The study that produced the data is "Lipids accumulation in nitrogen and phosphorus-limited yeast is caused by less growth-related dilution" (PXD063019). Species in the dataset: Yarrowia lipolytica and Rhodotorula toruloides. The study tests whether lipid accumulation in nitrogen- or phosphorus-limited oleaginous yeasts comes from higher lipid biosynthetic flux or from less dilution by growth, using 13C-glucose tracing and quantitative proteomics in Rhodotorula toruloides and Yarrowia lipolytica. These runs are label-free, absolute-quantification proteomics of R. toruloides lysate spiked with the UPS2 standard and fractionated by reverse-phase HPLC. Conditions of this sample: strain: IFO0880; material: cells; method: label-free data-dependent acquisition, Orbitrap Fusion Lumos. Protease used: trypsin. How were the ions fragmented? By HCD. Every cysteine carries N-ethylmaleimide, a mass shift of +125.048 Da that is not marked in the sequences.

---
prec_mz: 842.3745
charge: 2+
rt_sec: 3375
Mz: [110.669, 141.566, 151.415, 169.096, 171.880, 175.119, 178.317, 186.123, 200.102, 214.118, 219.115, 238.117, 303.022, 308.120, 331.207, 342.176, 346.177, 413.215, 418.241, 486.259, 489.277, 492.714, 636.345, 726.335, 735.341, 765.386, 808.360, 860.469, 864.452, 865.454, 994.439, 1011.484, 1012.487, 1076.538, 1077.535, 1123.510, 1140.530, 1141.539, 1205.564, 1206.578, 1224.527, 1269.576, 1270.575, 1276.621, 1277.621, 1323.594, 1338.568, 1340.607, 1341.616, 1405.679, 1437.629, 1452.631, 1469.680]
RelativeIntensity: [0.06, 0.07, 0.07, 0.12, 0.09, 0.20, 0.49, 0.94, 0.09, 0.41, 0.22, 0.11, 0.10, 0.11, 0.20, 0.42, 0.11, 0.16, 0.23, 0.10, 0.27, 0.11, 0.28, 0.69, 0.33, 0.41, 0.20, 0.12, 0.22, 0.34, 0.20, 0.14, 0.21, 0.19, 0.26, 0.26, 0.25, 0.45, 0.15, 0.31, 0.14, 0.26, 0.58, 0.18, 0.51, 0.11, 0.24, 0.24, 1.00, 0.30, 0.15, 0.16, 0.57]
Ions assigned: y1 (175.119); y7 (808.360); y8 (994.439); y10 (1224.527); y11 (1338.568); y12 (1437.629); b3 (346.177); a2 (219.115)
Best candidate: M[Oxidation]VVNTEWGAFDNER
Confidence: 90%
Other contenders: none close
Molecular formula: C72H106N20O25S; Residues whose order the peaks leave open: M1-V2, T5-E6, G8-E13
Probably mixed in: NVQAEEM[Oxidation]VEFASGVR, 2+, precursor 841.40. Ions: b2 (214.118); y3 (331.207); b3 (342.176); b4 (413.215); y4 (418.241); y5 (489.277); y6 (636.345); y7 (765.386); y8 (864.452); y10 (1140.530); y11 (1269.576); y12 (1340.607)